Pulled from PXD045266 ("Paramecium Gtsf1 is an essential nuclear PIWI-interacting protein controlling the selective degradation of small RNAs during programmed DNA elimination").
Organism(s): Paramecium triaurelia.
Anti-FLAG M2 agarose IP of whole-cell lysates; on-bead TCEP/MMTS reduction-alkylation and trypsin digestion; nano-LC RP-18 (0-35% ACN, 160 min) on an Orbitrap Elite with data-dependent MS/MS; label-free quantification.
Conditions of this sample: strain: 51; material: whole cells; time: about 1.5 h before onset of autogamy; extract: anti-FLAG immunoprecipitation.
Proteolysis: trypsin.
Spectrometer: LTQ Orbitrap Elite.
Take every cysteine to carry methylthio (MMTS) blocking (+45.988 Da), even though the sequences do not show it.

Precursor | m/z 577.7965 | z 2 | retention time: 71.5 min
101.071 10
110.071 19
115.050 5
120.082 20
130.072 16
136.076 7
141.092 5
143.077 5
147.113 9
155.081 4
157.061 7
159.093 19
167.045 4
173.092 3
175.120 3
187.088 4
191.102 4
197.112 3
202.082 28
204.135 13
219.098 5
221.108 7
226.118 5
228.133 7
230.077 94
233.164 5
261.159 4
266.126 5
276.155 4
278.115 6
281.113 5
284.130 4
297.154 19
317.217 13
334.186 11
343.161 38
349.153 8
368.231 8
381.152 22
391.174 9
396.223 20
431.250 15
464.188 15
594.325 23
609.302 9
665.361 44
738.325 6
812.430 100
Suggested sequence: NDIFAYNLGK (confidence 50%) or NDIFAYNIGK (confidence 50%)
Mass alone cannot separate the I and L versions.
Matched peaks, taking the likeliest candidate: 147.113 y1, 204.135 y2, 317.217 y3, 594.325 y5, 665.361 y6, 812.430 y7, 230.077 b2, 343.161 b3, 202.082 a2, 228.133 int. NL, 233.164 int. IF-CO, 261.159 int. IF, 278.115 int. YN, 349.153 int. AYN, 120.082 imm F, 136.076 imm Y